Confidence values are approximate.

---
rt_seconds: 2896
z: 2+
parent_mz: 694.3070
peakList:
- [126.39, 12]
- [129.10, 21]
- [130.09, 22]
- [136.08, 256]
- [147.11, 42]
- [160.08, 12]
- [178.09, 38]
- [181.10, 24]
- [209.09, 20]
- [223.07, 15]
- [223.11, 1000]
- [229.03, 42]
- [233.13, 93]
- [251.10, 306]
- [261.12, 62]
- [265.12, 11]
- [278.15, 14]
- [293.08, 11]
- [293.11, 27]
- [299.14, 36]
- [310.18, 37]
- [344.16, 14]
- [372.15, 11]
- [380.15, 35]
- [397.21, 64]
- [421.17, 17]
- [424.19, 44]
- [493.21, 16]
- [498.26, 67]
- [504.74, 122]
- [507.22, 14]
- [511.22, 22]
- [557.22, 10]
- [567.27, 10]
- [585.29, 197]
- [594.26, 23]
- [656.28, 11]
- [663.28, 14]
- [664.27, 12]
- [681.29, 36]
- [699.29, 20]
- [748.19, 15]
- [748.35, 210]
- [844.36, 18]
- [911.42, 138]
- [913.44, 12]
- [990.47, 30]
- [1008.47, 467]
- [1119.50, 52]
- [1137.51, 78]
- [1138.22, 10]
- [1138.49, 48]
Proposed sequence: SYEPYYSTSYK (99%)
Monoisotopic mass: 1386.5980 Da | From protein: Neurofilament light polypeptide (NEFL, P07196) | Peptide ends: one end was not made by the enzyme | Order not shown by the fragments: S1-Y2
Peaks accounted for: 147.11 = y1, 310.18 = y2, 397.21 = y3, 498.26 = y4, 585.29 = y5, 748.35 = y6, 911.42 = y7, 1008.47 = y8, 504.74 = y8²⁺, 1137.51 = y9, 251.10 = b2, 380.15 = b3, 129.10 = y1-H2O, 130.09 = y1-NH3, 567.27 = y5-H2O, 990.47 = y8-H2O, 1119.50 = y9-H2O, 223.11 = a2, 233.13 = internal-PY-CO, 261.12 = internal-PY, 265.12 = internal-YE-CO, 293.11 = internal-YE, 424.19 = internal-PYY, 511.22 = internal-PYYS, 136.08 = imm. Y

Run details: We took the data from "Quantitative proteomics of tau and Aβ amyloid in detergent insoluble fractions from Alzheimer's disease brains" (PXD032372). The analysed material came from Homo sapiens. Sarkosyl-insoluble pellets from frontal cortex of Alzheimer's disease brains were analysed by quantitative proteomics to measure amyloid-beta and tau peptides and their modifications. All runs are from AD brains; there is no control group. Recorded for this sample: material: frontal cortex; clinical group: Alzheimer's disease. Proteolysis: trypsin. Acquisition details: instrument Orbitrap Eclipse, fragmentation HCD.